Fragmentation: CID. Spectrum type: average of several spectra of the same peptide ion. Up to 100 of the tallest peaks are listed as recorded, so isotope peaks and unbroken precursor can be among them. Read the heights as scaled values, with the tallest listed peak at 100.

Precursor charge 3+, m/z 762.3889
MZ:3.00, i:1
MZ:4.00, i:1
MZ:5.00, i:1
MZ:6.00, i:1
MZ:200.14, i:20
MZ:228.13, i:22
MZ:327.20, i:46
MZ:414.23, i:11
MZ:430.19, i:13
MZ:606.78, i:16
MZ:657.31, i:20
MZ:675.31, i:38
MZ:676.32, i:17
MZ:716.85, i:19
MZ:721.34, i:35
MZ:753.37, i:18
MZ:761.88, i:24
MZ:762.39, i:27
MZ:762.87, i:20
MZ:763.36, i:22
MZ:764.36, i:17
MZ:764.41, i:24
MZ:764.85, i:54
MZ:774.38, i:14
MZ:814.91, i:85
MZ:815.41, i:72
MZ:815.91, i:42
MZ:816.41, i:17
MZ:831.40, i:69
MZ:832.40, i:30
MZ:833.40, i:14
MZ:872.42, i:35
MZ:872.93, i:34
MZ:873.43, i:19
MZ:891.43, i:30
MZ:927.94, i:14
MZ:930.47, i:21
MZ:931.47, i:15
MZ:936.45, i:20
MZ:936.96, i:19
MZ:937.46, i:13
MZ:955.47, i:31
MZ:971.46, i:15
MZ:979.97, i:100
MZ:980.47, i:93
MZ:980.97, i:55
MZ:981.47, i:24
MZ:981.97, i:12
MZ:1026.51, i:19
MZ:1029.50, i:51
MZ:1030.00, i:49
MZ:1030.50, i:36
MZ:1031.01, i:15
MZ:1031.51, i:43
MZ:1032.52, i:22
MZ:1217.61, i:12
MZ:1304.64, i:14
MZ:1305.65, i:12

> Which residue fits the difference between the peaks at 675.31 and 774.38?
Taking the difference yields 99.07, in agreement with valine (V), residue mass 99.07.

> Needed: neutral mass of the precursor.
Neutral mass = 3 × (m/z − 1.00728) = 2284.145 Da.

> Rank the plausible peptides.
* NLVSQDPVQSSVTVGVSHFER - high, 99%

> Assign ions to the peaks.
y5 675.31 | y6 774.38 | y7 831.40 | y8 930.47 | y9 1031.51 | y11 1217.61 | y12 1304.64 | y13^2 716.85 | y15^2 814.91 | y16^2 872.42 | y17^2 936.45 | y18^2 979.97 | y19^2 1029.50 | b2 228.13 | b3 327.20 | b4 414.23 | b6 657.31 | y17-17^2 927.94 | y18-17^2 971.46 | a2 200.14 | p^3 762.39 | int(VSQD) 430.19 | y5+i 676.32 | y15^2+i 815.41 | y15^2+2i 815.91 | y15^2+3i 816.41 | y7+i 832.40 | y7+2i 833.40 | y16^2+i 872.93 | y16^2+2i 873.43 | y8+i 931.47 | y17^2+i 936.96 | y17^2+2i 937.46 | y18^2+i 980.47 | y18^2+2i 980.97 | y18^2+3i 981.47 | y19^2+i 1030.00 | y19^2+2i 1030.50 | y19^2+3i 1031.01 | y9+i 1032.52 | y12+i 1305.65

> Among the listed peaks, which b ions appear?
b2, b3, b4 and b6.